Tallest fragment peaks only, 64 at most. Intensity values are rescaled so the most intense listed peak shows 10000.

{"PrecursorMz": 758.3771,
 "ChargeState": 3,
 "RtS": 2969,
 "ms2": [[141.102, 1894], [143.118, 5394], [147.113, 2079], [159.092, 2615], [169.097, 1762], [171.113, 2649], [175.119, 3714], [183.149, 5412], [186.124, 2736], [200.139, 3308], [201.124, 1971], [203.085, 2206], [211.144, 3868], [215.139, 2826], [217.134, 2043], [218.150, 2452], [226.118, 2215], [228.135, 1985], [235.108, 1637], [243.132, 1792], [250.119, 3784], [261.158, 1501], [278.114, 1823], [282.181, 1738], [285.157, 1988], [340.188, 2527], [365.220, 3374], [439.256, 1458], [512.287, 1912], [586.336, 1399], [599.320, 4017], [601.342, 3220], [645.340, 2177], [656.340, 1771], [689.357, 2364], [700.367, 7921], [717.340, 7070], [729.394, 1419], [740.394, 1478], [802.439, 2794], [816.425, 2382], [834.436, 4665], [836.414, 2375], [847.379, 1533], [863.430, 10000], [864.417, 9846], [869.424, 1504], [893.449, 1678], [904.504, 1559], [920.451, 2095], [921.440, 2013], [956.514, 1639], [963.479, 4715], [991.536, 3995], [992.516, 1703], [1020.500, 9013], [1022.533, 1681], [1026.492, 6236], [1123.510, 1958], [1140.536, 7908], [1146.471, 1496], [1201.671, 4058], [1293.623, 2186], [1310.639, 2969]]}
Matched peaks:
147.113,y1
218.150,y2
365.220,y3
512.287,y4
599.320,y5
700.367,y6
863.430,y7
1026.492,y8
1140.536,y9
1310.639,y11
836.414,y14^2+
171.113,b1
717.340,b6
864.417,b7
963.479,b8
1020.500,b9
200.139,y2-H2O
201.124,y2-NH3
1123.510,y9-NH3
1293.623,y11-NH3
921.440,y16-H2O^2+
282.181,b2-NH3
141.102,b2-H2O^2+
847.379,b7-NH3
143.118,a1
228.135,internal IN
235.108,internal SF
250.119,internal NY-CO
278.114,internal NY
285.157,internal GIN
Top hit: [+57.0215]-LKDSTDFVGINYYTSFFAK, probability 65%; alternatively LK[+57.0215]DSTDFVGINYYTSFFAK, probability 15%; alternatively something unlisted, probability 20%
Same sequence; the site is what is uncertain.
Measured neutral mass: 2272.109 Da

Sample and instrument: Sample: Arabidopsis thaliana. The sample: strain: Columbia-0; material: germinating seeds; genotype: wild type; extract: total protein, chloroform/methanol precipitation, tryptic digest. Digest: trypsin. The peptide ions were fragmented by HCD; the mass spectrometer was Q Exactive HF.